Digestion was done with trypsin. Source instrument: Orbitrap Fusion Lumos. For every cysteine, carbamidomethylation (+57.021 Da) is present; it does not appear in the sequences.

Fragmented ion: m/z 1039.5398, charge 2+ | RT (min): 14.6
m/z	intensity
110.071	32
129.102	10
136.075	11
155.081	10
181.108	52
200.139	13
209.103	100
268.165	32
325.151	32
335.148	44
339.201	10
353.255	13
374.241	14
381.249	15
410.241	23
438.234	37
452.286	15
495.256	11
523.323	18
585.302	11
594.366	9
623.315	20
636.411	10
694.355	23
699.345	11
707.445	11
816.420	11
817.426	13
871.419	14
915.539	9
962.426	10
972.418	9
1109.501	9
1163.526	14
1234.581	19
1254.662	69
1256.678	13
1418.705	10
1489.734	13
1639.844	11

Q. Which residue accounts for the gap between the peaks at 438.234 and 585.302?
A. A difference of 147.068 is observed; it matches phenylalanine (F), residue mass 147.068.

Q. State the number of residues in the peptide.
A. It contains 19 residues.

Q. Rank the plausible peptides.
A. HAPGLIAALAYETANFYQK (confidence 99%)

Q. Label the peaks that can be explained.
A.
m/z 110.071: immonium H
m/z 129.102: y1-H2O
m/z 136.075: immonium Y
m/z 155.081: int. PG
m/z 181.108: a2
m/z 209.103: b2
m/z 268.165: int. PGL
m/z 339.201: int. APGL
m/z 381.249: int. PGLI
m/z 438.234: y3
m/z 452.286: int. PGLIA
m/z 523.323: int. PGLIAA
m/z 585.302: y4
m/z 699.345: y5
m/z 915.539: b10
m/z 1163.526: y9
m/z 1234.581: y10
m/z 1418.705: y12
m/z 1489.734: y13

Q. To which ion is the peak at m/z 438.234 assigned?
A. Assignment for m/z 438.234: y3, i.e. the last 3 residues (YQK), charge 1+.

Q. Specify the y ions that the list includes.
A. y3, y4, y5, y9, y10, y12 and y13.

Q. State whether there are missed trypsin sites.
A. It has none.